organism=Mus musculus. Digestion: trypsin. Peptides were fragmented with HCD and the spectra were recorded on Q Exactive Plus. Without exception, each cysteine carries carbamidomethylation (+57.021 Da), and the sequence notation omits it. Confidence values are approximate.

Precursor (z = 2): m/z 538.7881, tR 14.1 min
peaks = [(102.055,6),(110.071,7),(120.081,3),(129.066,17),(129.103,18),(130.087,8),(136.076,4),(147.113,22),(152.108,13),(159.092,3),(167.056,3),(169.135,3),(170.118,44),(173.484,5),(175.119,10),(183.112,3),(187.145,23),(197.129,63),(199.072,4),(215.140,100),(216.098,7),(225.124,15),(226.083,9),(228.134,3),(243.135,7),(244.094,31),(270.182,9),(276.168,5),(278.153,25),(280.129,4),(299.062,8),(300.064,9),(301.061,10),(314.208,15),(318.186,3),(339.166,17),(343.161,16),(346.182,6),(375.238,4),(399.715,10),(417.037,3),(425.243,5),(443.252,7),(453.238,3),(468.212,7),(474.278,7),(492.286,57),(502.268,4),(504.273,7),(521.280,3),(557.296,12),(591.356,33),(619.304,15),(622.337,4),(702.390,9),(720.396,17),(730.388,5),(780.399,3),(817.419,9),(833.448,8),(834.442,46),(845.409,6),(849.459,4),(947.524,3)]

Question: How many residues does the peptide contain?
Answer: Length: 8 residues.

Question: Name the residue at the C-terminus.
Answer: Lysine (K)

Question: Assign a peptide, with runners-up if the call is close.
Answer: EINEVK(+86.04)MK
Confidence: strong
Also possible: -

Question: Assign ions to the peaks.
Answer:
147.113: y1
278.153: y2
492.286: y3
591.356: y4
720.396: y5
834.442: y6
947.524: y7
243.135: b2
129.103: y1-H2O
130.087: y1-NH3
474.278: y3-H2O
702.390: y5-H2O
817.419: y6-NH3
225.124: b2-H2O
339.166: b3-H2O
468.212: b4-H2O
102.055: a1
215.140: a2
216.098: NE-CO internal
226.083: NE-H2O internal
228.134: IN internal
244.094: NE internal
314.208: VK(+86.04) internal
318.186: K(+86.04)M-CO internal
343.161: NEV internal
346.182: K(+86.04)M internal
425.243: EVK(+86.04)-H2O internal
443.252: EVK(+86.04) internal
557.296: NEVK(+86.04) internal

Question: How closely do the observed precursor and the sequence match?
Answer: Calculated m/z: 538.7864; error: +3.1 ppm.

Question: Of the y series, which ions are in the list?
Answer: y1, y2, y3, y4, y5, y6 and y7.

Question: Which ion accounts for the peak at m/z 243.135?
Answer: The annotation at m/z 243.135 is b2, which stands for the first 2 residues (EI), charge 1+.